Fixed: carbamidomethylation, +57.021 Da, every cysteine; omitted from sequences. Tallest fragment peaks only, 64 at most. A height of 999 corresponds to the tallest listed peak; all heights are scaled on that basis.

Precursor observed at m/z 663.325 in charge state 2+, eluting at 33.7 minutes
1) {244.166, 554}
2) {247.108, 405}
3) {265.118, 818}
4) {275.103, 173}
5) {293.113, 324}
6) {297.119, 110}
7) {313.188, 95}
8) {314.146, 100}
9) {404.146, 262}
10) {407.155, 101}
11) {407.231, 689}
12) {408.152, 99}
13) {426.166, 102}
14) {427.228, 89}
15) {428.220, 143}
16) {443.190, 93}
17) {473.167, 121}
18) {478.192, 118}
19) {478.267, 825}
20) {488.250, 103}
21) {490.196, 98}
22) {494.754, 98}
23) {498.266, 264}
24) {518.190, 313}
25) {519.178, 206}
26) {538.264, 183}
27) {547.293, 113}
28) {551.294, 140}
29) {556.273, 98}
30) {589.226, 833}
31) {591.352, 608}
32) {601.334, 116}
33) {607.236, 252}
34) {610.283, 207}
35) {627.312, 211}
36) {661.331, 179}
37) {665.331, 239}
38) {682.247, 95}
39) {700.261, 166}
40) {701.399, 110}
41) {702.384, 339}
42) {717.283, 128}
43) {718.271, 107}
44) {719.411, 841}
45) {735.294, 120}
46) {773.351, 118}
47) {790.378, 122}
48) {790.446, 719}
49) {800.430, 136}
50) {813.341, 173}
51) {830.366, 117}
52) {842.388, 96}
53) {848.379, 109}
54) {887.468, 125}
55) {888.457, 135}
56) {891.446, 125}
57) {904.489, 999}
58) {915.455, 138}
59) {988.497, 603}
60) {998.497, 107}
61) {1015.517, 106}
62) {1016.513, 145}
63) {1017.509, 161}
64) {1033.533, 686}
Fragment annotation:
904.49 y8
719.41 y6
589.23 b5-H2O
478.27 y4
265.12 a2
790.45 y7
407.23 y3
1033.53 y9
591.35 y5
244.17 y2
702.38 y6-NH3
293.11 b2
518.19 b4-H2O
404.15 b3-H2O
607.24 b5
519.18 b4-NH3
275.10 b2-H2O
1017.51 y9-NH3 iso1
1016.51 y9-NH3
717.28 b6-H2O
887.47 y8-NH3
735.29 b6
478.19 int. YENA
830.37 b7-H2O
848.38 b7
718.27 b6-NH3
1015.52 y9-H2O
407.16 int. YEN
314.15 int. NAQ
313.19 int. AQI
443.19 int. ENAQ
427.23 int. NAQI
Proposed peptide: EYENAQIAYPK [confident, 99%]
Modifications: none | Calculated monoisotopic mass: 1324.6299 Da | Cleavages seen: 8 of 10 | Precursor neutral mass: 1324.635 Da | Residues whose order the peaks leave open: E1-Y2, P10-K11

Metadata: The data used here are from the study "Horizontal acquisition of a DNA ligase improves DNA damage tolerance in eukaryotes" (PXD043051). The specimen is from Adineta vaga. Sample details: material: whole animal soluble protein extract. Digest: trypsin. Mass spectrometer: timsTOF Pro.